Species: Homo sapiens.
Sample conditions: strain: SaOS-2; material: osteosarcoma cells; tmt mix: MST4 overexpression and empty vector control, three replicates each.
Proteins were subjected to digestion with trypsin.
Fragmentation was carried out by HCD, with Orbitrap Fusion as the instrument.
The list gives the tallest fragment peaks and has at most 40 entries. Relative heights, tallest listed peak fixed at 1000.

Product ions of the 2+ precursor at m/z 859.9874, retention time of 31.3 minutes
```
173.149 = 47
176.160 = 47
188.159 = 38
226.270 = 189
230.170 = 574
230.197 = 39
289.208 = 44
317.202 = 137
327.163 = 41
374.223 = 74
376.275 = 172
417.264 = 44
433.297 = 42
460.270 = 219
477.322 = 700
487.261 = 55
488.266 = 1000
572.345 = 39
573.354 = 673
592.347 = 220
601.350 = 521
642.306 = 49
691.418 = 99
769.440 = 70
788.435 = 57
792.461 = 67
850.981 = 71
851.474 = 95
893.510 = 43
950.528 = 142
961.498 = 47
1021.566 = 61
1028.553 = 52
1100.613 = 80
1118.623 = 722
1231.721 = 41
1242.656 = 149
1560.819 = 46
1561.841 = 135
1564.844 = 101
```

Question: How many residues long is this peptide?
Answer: Residue count: 13.

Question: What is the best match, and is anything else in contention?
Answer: [TMT6plex]-SGNIPAGTTVDTK[TMT6plex]
Assignment confidence: confident
Could also be: nothing close

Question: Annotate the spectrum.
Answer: 230.170 intact tag, 289.208 a1, 317.202 b1, 327.163 internal-PAGT, 374.223 b2, 376.275 y1, 460.270 a3, 477.322 y2, 488.266 b3, 573.354 a4, 592.347 y3, 601.350 b4, 691.418 y4, 769.440 b6, 792.461 y5, 850.981 prec-H2O++, 851.474 prec-NH3++, 893.510 y6, 950.528 y7, 1021.566 y8, 1028.553 b9, 1100.613 y9-H2O, 1118.623 y9, 1231.721 y10, 1242.656 b11

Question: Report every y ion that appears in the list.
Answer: y1, y2, y3, y4, y5, y6, y7, y8, y9 and y10.